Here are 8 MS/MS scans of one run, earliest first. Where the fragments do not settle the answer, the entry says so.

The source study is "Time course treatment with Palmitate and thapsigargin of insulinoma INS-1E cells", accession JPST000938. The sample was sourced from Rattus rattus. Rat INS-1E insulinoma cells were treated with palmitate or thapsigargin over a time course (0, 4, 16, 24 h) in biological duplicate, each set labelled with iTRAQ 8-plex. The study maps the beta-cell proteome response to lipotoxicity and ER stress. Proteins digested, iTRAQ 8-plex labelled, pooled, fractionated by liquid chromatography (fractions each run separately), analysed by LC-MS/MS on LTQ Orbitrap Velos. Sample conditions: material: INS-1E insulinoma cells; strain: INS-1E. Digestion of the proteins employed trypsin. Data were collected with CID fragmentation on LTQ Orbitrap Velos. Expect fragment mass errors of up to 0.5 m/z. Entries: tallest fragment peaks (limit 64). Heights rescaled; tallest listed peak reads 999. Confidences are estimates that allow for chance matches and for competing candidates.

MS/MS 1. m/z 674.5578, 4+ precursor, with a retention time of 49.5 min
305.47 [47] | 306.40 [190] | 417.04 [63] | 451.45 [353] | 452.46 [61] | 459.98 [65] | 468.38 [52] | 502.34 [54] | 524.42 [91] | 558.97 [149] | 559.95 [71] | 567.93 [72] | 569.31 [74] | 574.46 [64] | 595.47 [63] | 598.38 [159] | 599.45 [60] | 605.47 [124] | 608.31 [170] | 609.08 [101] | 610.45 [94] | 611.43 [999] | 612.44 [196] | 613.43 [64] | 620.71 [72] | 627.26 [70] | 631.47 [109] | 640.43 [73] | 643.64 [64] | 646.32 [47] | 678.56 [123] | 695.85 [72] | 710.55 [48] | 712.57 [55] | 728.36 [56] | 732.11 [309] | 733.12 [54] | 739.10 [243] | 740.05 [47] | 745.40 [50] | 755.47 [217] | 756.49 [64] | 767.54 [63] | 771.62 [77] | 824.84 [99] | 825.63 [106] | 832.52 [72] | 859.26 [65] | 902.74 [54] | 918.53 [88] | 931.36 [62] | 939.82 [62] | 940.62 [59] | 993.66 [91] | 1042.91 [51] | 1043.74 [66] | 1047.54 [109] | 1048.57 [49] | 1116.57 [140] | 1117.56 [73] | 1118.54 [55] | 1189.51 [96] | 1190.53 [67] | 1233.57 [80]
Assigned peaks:
- y1 +K[iTRAQ8plex], 451.45
- y2 +C[Carbamidomethyl], 611.43
- y2++, 306.40
- y3 +V, 710.55
- y4 +G, 767.54
- y7++ +C[Carbamidomethyl]M[Dioxidation]E, 610.45
- y9++ +NE, 732.11
- y11++ +SV, 824.84
- b2 +[iTRAQ8plex]-TY, 569.31
- b3 +A, 640.43
- b4 +D, 755.47
- b5 +Y, 918.53
- b6 +E, 1047.54
- b6++, 524.42
- b8 +SV, 1233.57
- b10++ +NE, 739.10
- b14++, 993.66
- b7-H2O, 1116.57
- b8-H2O++, 608.31
- y1 isotope, 452.46
- b4 isotope, 756.49
- b6 isotope, 1048.57
- b7-H2O isotope, 1117.56
Best candidate: [iTRAQ8plex]-TYADYESVNEC[Carbamidomethyl]M[Dioxidation]EGVC[Carbamidomethyl]K[iTRAQ8plex] (confidence 85%)
Calculated monoisotopic mass: 2694.2073 Da | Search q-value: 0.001 | Measured neutral mass: 2694.202 Da

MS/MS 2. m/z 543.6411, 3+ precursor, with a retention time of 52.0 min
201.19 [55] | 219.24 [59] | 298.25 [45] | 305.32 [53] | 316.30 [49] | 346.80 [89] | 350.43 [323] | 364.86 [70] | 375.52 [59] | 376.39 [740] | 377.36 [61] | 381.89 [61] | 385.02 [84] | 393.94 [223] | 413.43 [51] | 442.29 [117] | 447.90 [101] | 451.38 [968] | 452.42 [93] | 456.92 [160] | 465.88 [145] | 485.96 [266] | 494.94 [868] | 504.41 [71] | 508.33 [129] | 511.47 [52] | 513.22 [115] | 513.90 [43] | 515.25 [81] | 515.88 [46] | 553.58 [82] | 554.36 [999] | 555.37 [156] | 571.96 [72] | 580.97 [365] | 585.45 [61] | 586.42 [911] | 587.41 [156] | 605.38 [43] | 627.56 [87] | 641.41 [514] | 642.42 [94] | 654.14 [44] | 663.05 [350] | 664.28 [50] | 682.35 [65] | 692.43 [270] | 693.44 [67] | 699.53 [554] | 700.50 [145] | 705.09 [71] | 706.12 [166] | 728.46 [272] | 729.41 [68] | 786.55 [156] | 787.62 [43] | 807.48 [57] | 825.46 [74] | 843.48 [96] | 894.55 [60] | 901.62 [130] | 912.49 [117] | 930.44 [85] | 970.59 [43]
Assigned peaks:
- y1 +K[iTRAQ8plex], 451.38
- y2 +C, 554.36
- y3 +S, 641.41
- y4 +S, 728.46
- y4++, 364.86
- y5 +D, 843.48
- y6 +S, 930.44
- y6++, 465.88
- y9++ +PIL, 627.56
- b1 +[iTRAQ8plex]-A, 376.39
- b3 +PI, 586.42
- b4 +L, 699.53
- b4++, 350.43
- b5 +S, 786.55
- b5++, 393.94
- b6 +D, 901.62
- b7++ +S, 494.94
- y5-H2O, 825.46
- y6-H2O, 912.49
- y6-H2O++, 456.92
- b5-H2O++, 385.02
- b6-H2O++, 442.29
- b7-H2O, 970.59
- b7-H2O++, 485.96
- b9-H2O++, 580.97
- b1 isotope, 377.36
- y1 isotope, 452.42
- y2 isotope, 555.37
- b3 isotope, 587.41
- y3 isotope, 642.42
- b4 isotope, 700.50
- y4 isotope, 729.41
- b5 isotope, 787.62
Best candidate: [iTRAQ8plex]-APILSDSSCK[iTRAQ8plex] (confidence 99%)
Calculated monoisotopic mass: 1627.9065 Da | Measured neutral mass: 1627.901 Da

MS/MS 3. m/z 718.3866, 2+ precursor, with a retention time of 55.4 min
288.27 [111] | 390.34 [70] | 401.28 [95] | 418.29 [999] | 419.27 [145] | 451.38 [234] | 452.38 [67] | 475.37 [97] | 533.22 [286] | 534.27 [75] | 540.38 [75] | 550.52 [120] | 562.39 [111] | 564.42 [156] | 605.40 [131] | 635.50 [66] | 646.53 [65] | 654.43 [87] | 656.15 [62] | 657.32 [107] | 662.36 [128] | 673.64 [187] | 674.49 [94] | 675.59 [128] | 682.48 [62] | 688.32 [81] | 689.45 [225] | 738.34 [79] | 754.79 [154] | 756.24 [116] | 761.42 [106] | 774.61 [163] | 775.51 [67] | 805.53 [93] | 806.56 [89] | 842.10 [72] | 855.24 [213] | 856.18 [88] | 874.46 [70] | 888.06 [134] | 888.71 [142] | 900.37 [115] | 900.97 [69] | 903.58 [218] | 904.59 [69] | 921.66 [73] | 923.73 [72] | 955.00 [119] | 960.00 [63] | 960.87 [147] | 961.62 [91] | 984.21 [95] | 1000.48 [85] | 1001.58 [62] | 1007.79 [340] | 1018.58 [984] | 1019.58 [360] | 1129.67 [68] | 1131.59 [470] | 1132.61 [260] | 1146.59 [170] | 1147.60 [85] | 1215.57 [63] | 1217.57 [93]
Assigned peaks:
- y3 +N[Deamidated]ER, 419.27
- y4 +N, 533.22
- y5 +E, 662.36
- y6 +V, 761.42
- y7 +L, 874.46
- y8 +S, 961.62
- y9 +G, 1018.58
- b1 +[iTRAQ8plex]-L, 418.29
- b2 +G, 475.37
- b3 +S, 562.39
- b4 +L, 675.59
- b5 +V, 774.61
- b6 +E, 903.58
- y3-H2O, 401.28
- a1, 390.34
- y4 isotope, 534.27
- b5 isotope, 775.51
- b6 isotope, 904.59
- y9 isotope, 1019.58
Best candidate: [iTRAQ8plex]-LGSLVENN[Deamidated]ER (confidence 60%); or [iTRAQ8plex]-LGSLVEN[Deamidated]NER (confidence 35%)
The fragments leave the site open.
Measured neutral mass: 1434.759 Da

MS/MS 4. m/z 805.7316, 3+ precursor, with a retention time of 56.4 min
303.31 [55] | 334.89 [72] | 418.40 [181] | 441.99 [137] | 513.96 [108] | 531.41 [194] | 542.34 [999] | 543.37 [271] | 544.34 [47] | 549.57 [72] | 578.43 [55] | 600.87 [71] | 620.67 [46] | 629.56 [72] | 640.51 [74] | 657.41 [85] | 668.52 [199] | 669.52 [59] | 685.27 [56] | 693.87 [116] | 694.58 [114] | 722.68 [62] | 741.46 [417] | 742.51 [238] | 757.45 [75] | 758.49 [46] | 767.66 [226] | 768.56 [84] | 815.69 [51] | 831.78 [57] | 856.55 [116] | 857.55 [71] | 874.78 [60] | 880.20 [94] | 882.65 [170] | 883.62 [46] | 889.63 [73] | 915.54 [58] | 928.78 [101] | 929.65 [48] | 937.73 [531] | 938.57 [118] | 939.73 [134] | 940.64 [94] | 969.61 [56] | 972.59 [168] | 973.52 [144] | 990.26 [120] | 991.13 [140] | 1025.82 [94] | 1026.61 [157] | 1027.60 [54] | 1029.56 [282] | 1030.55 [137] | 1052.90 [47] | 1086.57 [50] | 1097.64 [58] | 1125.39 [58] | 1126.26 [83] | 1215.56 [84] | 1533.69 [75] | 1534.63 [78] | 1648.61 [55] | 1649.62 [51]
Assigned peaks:
- y5, 542.34
- y6 +D, 657.41
- y8 +EE, 915.54
- y9 +G, 972.59
- y10 +G, 1029.56
- y12 +GE, 1215.56
- y15 +GFN, 1533.69
- y16 +N[Deamidated], 1648.61
- y17++ +V, 874.78
- b1 +[iTRAQ8plex]-I, 418.40
- b2 +L, 531.41
- b3 +H, 668.52
- b3++, 334.89
- b5 +VN[Deamidated], 882.65
- b5++, 441.99
- b6 +G, 939.73
- b7 +F, 1086.57
- b8++ +N, 600.87
- b9++ +G, 629.56
- b10++ +E, 693.87
- b11++ +G, 722.68
- b13++ +GE, 815.69
- b14++ +E, 880.20
- b15++ +D, 937.73
- b15-H2O++, 928.78
- b4 or y15++, 767.66
- y5 isotope, 543.37
- b3 isotope, 669.52
- b5 isotope, 883.62
- b6 isotope, 940.64
- y10 isotope, 1030.55
- y15 isotope, 1534.63
- y16 isotope, 1649.62
Best candidate: [iTRAQ8plex]-ILHVN[Deamidated]GFNGEGGEEDPQAAR (confidence 90%); or [iTRAQ8plex]-ILHVNGFN[Deamidated]GEGGEEDPQAAR (confidence 5%)
The fragments leave the site open.
Calculated monoisotopic mass: 2414.1769 Da | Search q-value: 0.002 | Measured neutral mass: 2414.173 Da

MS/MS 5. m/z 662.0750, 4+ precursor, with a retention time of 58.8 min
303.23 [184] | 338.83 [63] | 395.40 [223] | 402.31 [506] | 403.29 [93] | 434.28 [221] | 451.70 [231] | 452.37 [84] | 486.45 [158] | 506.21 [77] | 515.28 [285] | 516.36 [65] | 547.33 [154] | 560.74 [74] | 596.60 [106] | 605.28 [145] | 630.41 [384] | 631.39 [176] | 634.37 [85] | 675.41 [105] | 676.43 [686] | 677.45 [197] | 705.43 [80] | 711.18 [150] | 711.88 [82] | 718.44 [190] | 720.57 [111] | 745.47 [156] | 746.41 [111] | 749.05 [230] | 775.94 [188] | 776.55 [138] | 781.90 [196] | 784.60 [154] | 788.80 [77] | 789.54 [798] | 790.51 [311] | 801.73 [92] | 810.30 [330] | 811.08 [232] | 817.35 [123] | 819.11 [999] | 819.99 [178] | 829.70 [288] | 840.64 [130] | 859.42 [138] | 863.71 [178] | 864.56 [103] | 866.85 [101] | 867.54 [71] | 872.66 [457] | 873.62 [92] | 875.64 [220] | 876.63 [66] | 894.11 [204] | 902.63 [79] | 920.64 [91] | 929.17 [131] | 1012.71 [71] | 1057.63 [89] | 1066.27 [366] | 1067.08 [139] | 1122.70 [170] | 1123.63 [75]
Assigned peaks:
- y2 +QR, 303.23
- y3 +V, 402.31
- y4 +L, 515.28
- y5 +D, 630.41
- y6 +D, 745.47
- y7 +N, 859.42
- y14++, 872.66
- y15++ +L, 929.17
- b1 +[iTRAQ8plex]-E, 434.28
- b2 +I, 547.33
- b3 +E, 676.43
- b3++, 338.83
- b4 +L, 789.54
- b5 +L, 902.63
- b11++, 829.70
- b12++ +E, 894.11
- b15++ +NDD, 1066.27
- b16++ +L, 1122.70
- y3 isotope, 403.29
- y4 isotope, 516.36
- y5 isotope, 631.39
- b3 isotope, 677.45
- b4 isotope, 790.51
Best candidate: [iTRAQ8plex]-EIELLC[Carbamidomethyl]QEH[Oxidation]GQENDDLVQR (confidence 65%)
Measured neutral mass: 2644.271 Da

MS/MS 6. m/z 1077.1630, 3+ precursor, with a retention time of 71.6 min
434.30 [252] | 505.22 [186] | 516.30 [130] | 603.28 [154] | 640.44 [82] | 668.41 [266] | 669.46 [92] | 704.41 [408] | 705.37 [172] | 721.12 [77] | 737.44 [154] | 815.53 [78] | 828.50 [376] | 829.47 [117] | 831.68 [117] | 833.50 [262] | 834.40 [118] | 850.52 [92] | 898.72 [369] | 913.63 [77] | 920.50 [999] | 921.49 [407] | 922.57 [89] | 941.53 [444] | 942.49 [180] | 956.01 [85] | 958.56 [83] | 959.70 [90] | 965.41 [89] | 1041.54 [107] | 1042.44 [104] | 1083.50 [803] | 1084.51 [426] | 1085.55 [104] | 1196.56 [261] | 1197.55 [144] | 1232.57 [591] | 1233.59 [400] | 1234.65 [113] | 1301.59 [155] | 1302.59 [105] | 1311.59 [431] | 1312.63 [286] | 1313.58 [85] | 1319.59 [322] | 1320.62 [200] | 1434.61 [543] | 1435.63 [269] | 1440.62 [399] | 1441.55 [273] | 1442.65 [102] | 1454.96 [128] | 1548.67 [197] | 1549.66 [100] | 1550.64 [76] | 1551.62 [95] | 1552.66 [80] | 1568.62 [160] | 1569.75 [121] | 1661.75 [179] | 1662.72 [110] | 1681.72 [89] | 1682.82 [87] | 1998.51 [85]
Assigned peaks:
- y4, 516.30
- y5 +S, 603.28
- y6 +T, 704.41
- y7 +E, 833.50
- y8 +S, 920.50
- y9 +Y, 1083.50
- y10 +I, 1196.56
- y11 +D, 1311.59
- y12 +E, 1440.62
- y13 +Q, 1568.62
- y14 +L, 1681.72
- y15++ +N, 898.72
- y16++ +N[Deamidated], 956.01
- b1 +[iTRAQ8plex]-E, 434.30
- b2 +A, 505.22
- b3 +Y, 668.41
- b4 +C[Carbamidomethyl], 828.50
- b5 +L, 941.53
- b7 +QY, 1232.57
- b8 +S, 1319.59
- b9 +N[Deamidated], 1434.61
- b10 +N, 1548.67
- b11 +L, 1661.75
- b22++, 1454.96
- y7-H2O, 815.53
- b8-H2O, 1301.59
- a3, 640.44
- a5, 913.63
- a6, 1041.54
- b3 isotope, 669.46
- y6 isotope, 705.37
- b4 isotope, 829.47
- y7 isotope, 834.40
- y8 isotope, 921.49
- b5 isotope, 942.49
- y9 isotope, 1084.51
- y10 isotope, 1197.55
- b7 isotope, 1233.59
- y11 isotope, 1312.63
- b8 isotope, 1320.62
- b9 isotope, 1435.63
- y12 isotope, 1441.55
- b10 isotope, 1549.66
- y13 isotope, 1569.75
- b11 isotope, 1662.72
- y14 isotope, 1682.82
Best candidate: [iTRAQ8plex]-EAYC[Carbamidomethyl]LQYSN[Deamidated]NLQEDIYSETSGHFR (confidence 85%); or [iTRAQ8plex]-EAYC[Carbamidomethyl]LQYSNN[Deamidated]LQEDIYSETSGHFR (confidence 10%)
The fragments leave the site open.
Calculated monoisotopic mass: 3228.4613 Da | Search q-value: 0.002 | Measured neutral mass: 3228.467 Da

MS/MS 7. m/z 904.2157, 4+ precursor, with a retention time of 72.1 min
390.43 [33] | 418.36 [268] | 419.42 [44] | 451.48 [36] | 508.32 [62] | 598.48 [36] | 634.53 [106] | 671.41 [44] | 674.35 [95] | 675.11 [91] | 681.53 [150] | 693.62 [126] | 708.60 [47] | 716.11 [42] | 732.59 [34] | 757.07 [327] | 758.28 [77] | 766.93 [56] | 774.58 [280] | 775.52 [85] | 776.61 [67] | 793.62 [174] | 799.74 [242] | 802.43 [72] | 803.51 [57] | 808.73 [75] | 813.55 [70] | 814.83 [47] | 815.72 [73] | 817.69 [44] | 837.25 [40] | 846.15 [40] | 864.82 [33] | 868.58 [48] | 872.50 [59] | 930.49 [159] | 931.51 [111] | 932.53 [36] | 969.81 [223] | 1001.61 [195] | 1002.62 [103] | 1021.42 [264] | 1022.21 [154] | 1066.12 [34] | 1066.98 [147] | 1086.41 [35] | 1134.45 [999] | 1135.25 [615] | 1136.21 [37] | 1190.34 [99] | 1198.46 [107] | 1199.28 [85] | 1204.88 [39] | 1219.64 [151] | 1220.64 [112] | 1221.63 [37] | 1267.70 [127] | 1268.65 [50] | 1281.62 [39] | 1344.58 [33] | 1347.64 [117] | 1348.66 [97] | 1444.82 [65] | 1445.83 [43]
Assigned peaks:
- y15++, 864.82
- y18++ +PES, 1021.42
- y20++ +PE, 1134.45
- y21++ +Q, 1198.46
- b1 +[iTRAQ8plex]-I, 418.36
- b6, 1001.61
- b7 +W[Dioxidation], 1219.64
- b8 +Q, 1347.64
- b8++, 674.35
- b9 +P, 1444.82
- b1 isotope, 419.42
- b6 isotope, 1002.62
- b7 isotope, 1220.64
- b8 isotope, 1348.66
- b9 isotope, 1445.83
Best candidate: [iTRAQ8plex]-IPEDEIW[Dioxidation]QPEPESVDVPARPITNTFLER (confidence 40%)
Measured neutral mass: 3612.834 Da

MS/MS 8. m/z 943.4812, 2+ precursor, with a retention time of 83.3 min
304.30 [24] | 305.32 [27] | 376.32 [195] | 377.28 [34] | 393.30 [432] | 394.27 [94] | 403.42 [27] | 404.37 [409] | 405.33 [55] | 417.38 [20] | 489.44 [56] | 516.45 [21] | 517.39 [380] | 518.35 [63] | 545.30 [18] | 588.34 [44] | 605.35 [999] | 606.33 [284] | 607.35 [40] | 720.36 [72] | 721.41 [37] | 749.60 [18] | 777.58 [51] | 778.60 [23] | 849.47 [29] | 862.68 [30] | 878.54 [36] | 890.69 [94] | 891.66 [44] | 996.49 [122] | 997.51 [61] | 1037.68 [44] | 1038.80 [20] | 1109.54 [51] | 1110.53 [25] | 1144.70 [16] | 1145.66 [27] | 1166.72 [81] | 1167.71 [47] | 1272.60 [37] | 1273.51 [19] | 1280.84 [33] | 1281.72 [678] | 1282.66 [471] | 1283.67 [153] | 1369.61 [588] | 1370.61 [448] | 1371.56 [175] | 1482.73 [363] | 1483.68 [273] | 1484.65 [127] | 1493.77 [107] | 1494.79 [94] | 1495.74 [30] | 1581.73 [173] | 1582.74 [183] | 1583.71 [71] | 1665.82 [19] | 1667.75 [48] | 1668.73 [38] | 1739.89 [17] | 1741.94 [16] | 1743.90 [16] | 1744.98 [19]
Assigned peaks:
- y2 +W[Dioxidation]R, 393.30
- y4 +PD, 605.35
- y5 +D, 720.36
- y6 +E, 849.47
- y7 +F, 996.49
- y8 +I, 1109.54
- y9 +Y, 1272.60
- y10 +P, 1369.61
- y11 +L, 1482.73
- b1 +[iTRAQ8plex]-V, 404.37
- b2 +L, 517.39
- b4 +PY, 777.58
- b5 +I, 890.69
- b6 +F, 1037.68
- b7 +E, 1166.72
- b8 +D, 1281.72
- b10 +PD, 1493.77
- y4-NH3, 588.34
- a1, 376.32
- a2, 489.44
- a5, 862.68
- y2 isotope, 394.27
- b1 isotope, 405.33
- b2 isotope, 518.35
- y4 isotope, 606.33
- y5 isotope, 721.41
- b4 isotope, 778.60
- b5 isotope, 891.66
- y7 isotope, 997.51
- b6 isotope, 1038.80
- y8 isotope, 1110.53
- b7 isotope, 1167.71
- y9 isotope, 1273.51
- b8 isotope, 1282.66
- y10 isotope, 1370.61
- y11 isotope, 1483.68
- b10 isotope, 1494.79
Best candidate: [iTRAQ8plex]-VLPYIFEDPDW[Dioxidation]R (confidence 90%)
Calculated monoisotopic mass: 1884.9565 Da | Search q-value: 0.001 | Measured neutral mass: 1884.948 Da